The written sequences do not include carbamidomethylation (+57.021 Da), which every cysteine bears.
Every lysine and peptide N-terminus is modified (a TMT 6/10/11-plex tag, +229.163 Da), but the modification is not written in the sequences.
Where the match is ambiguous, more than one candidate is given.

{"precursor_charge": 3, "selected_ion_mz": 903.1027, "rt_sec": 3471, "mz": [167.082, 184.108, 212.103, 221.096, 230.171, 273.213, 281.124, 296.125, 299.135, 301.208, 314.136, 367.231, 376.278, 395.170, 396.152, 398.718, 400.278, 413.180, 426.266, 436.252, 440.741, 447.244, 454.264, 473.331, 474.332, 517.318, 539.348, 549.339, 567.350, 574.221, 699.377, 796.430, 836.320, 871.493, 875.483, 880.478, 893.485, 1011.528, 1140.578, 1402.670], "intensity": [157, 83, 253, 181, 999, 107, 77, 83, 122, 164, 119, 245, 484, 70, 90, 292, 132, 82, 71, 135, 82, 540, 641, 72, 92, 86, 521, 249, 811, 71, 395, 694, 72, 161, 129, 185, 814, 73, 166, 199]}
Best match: HSIPSEMEFDPNSNPPCYK (0.99)
Modifications: only the fixed ones; Molecular formula: C113[13C]8H181N27[15N]2O37S2; Calculated mass: 2706.2824 Da; Share of listed intensity explained: 85%; Cleavages seen: 12 of 18; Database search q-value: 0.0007; Precursor neutral mass: 2706.286 Da; Order not fixed by the main ion series: P4-E6, F9-D10, P11-N14
Peak identities: cleaved tag 230.171 | y5 893.485 | b3 567.350 | y4 796.430 | b2 454.264 | y5(2+) 447.244 | y2 539.348 | y1 376.278 | y3 699.377 | y4(2+) 398.718 | PN internal 212.103 | b3-18 549.339 | b1 367.231 | b10 1402.670 | b6 880.478 | b8 1140.578 | b2-18 436.252 | PNS internal 299.135 | PSE internal 314.136 | PN-28 internal 184.108 | PSE-18 internal 296.125 | b6(2+) 440.741 | PNSN internal 413.180 | PNS-18 internal 281.124 | b7 1011.528 | a2 426.266 | PSEME internal 574.221

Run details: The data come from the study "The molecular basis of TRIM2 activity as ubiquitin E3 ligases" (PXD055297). Species in the dataset: Homo sapiens and Mus musculus. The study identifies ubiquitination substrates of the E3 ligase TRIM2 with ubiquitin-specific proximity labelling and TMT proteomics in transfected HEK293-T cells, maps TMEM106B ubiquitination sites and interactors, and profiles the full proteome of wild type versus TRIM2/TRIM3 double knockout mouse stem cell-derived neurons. Lysis, reduction/alkylation, SP3 trypsin digestion, TMT isobaric labelling, pooling, offline high pH reversed-phase fractionation; nanoLC C18 with DDA on Orbitrap Fusion Lumos, positive mode. The sample: method: TMT isobaric labelling, high pH reversed-phase fractionation, nanoLC-MS/MS DDA; fraction: fraction 10. The peptides result from digestion with trypsin. Fragmentation mode: HCD.